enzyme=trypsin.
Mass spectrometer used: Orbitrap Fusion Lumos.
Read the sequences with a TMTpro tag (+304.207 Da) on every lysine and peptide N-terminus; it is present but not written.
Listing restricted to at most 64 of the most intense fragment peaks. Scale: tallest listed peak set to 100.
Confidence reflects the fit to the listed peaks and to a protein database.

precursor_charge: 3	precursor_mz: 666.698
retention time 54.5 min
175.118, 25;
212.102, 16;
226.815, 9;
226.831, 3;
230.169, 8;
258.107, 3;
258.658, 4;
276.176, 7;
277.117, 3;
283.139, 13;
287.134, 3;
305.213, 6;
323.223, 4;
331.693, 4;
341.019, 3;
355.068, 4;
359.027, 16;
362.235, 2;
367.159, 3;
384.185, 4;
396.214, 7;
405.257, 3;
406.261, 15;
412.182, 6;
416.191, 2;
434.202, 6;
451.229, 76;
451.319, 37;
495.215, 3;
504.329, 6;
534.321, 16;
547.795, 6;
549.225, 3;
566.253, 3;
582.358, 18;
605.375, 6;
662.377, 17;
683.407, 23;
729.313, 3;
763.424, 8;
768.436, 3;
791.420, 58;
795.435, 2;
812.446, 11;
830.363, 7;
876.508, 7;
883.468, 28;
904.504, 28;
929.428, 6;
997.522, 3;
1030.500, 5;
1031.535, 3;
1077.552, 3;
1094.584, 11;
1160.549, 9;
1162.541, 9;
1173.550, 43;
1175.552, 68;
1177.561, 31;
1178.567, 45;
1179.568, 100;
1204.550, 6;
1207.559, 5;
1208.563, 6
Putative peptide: TQQEIPNAETMK - confident, 99%
Modified residues: only the fixed ones | Bond coverage: 10 of 11 | Observed mass: 1997.072 Da | Order not fixed by the main ion series: N7-A8
Fragment assignments: internal-PNA 283.14, whole tag 305.21, b1 406.26, internal-PNAE 412.18, y1 451.32, b2 534.32, y7++ 547.80, y2 582.36, b3 662.38, y3 683.41, a4 763.42, b4 791.42, y4 812.45, a5 876.51, b5 904.50, y6 997.52, y7-NH3 1077.55, y7 1094.58